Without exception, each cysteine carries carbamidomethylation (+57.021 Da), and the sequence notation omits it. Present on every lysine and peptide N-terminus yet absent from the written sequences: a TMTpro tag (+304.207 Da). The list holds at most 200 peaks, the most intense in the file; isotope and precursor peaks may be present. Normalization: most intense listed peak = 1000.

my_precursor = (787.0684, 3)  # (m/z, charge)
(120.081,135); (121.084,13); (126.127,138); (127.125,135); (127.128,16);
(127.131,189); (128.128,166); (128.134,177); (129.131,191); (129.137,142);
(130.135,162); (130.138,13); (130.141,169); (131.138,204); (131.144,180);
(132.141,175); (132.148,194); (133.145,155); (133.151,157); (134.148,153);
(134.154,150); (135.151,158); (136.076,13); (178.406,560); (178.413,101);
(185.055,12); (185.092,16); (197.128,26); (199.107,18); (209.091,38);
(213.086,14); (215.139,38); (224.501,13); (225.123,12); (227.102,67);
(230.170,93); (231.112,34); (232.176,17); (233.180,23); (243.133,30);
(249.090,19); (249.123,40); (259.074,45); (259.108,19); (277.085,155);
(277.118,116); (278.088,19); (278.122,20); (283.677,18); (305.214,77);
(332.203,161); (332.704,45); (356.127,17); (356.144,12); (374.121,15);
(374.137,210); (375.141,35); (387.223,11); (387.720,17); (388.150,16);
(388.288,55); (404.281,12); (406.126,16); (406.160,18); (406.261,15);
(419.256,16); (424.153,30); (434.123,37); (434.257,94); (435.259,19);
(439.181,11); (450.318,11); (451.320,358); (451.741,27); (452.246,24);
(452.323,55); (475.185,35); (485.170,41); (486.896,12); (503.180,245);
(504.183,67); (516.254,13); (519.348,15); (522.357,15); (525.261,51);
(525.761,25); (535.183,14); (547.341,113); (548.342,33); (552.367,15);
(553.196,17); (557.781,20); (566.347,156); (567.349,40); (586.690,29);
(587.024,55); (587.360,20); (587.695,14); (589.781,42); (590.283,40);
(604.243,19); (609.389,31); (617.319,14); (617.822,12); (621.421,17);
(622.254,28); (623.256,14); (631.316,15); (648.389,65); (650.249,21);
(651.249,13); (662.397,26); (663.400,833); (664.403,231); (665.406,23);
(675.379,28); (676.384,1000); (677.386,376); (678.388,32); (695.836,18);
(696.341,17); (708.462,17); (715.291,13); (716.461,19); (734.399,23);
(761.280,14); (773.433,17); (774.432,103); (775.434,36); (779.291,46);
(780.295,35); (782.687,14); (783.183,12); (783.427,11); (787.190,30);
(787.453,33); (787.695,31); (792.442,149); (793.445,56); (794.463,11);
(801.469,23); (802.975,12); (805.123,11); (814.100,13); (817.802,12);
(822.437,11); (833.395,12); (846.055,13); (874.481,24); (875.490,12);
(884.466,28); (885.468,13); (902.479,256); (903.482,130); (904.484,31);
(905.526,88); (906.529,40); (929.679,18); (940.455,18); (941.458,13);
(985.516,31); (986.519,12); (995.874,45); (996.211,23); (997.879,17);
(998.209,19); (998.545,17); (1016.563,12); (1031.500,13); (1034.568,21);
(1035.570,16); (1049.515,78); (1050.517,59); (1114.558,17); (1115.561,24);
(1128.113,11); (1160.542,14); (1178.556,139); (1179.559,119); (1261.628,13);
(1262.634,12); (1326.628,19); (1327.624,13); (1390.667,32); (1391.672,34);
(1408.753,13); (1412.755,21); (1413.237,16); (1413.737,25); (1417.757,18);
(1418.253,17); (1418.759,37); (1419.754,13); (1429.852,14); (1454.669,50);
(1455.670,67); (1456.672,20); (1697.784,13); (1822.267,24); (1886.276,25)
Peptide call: ELEPEM(+15.99)EFEIEPDK - 99%
Modifications: oxidation on M6
Molecular formula: C92[13C]14H165N17[15N]4O36S
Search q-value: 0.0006
Protein match: Pinin (PNN, Q9H307)
Location: 424-437
Taxon: Homo sapiens
Observed mass: 2358.183 Da
Order not fixed by the main ion series: none
Interpreted peaks: [(120.081, "immonium F"), (121.084, "immonium F isotope"), (126.127, "reporter"), (127.125, "reporter"), (127.128, "reporter"), (127.131, "reporter"), (128.128, "reporter"), (128.134, "reporter"), (129.131, "reporter"), (129.137, "reporter"), (130.135, "reporter"), (130.138, "reporter"), (130.141, "reporter"), (131.138, "reporter"), (131.144, "reporter"), (132.141, "reporter"), (132.148, "reporter"), (133.145, "reporter"), (133.151, "reporter"), (134.148, "reporter"), (134.154, "reporter"), (135.151, "reporter"), (185.092, "internal PD-CO"), (199.107, "internal EP-CO"), (209.091, "internal EP-H2O"), (213.086, "internal PD"), (215.139, "internal LE-CO"), (225.123, "internal LE-H2O"), (227.102, "internal EP"), (243.133, "internal LE"), (249.090, "internal EM(+15.99)-CO"), (249.123, "internal EF-CO"), (259.074, "internal EM(+15.99)-H2O"), (259.108, "internal EF-H2O"), (277.085, "internal EM(+15.99)"), (277.118, "internal EF"), (278.088, "internal EM(+15.99) isotope"), (278.122, "internal EF isotope"), (283.677, "y2++"), (305.214, "tag ion"), (332.203, "y3++"), (332.704, "y3++ isotope"), (356.127, "internal PEM(+15.99)-H2O"), (356.144, "internal EPE"), (374.137, "internal PEM(+15.99)"), (375.141, "internal PEM(+15.99) isotope"), (387.720, "y4-H2O++"), (388.150, "internal EFE-H2O"), (406.126, "internal EM(+15.99)E"), (406.160, "internal EFE"), (406.261, "a1+"), (424.153, "internal M(+15.99)EF"), (434.257, "b1+"), (435.259, "b1+ isotope"), (451.320, "y1+"), (452.323, "y1+ isotope"), (503.180, "internal EPEM(+15.99)"), (504.183, "internal EPEM(+15.99) isotope"), (519.348, "a2+"), (547.341, "b2+"), (548.342, "b2+ isotope"), (553.196, "internal EM(+15.99)EF"), (566.347, "y2+"), (567.349, "y2+ isotope"), (648.389, "a3+"), (650.249, "internal PEM(+15.99)EF"), (651.249, "internal PEM(+15.99)EF isotope"), (663.400, "y3+"), (664.403, "y3+ isotope"), (665.406, "y3+ 2nd isotope"), (676.384, "b3+"), (677.386, "b3+ isotope"), (678.388, "b3+ 2nd isotope"), (773.433, "b4+"), (774.432, "y4-H2O+"), (775.434, "y4-H2O+ isotope"), (779.291, "internal PEM(+15.99)EFE"), (780.295, "internal PEM(+15.99)EFE isotope"), (792.442, "y4+"), (793.445, "y4+ isotope"), (874.481, "a5+"), (875.490, "a5+ isotope"), (884.466, "b5-H2O+"), (885.468, "b5-H2O+ isotope"), (902.479, "b5+"), (903.482, "b5+ isotope"), (904.484, "b5+ 2nd isotope"), (905.526, "y5+"), (906.529, "y5+ isotope"), (985.516, "b6-CH4SO+"), (986.519, "b6-CH4SO+ isotope"), (1016.563, "y6-H2O+"), (1031.500, "b6-H2O+"), (1034.568, "y6+"), (1035.570, "y6+ isotope"), (1049.515, "b6+"), (1050.517, "b6+ isotope"), (1114.558, "b7-CH4SO+"), (1160.542, "b7-H2O+"), (1178.556, "b7+"), (1179.559, "b7+ isotope"), (1261.628, "b8-CH4SO+"), (1262.634, "b8-CH4SO+ isotope"), (1390.667, "b9-CH4SO+"), (1391.672, "b9-CH4SO+ isotope"), (1454.669, "b9+"), (1455.670, "b9+ isotope"), (1456.672, "b9+ 2nd isotope")]

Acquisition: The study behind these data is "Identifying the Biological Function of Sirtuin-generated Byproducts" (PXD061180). Derived from Homo sapiens. The sample: strain: HCT116; material: cell lysate; extract: soluble fraction after 48-58 °C heat gradient; multiplexed treatments: water control, O-acetyl-ADP-ribose, ADP-ribose, nicotinamide, NAD, AMP (1 mM each). The digestion used trypsin. How were the spectra acquired? On Orbitrap Fusion Lumos, using HCD.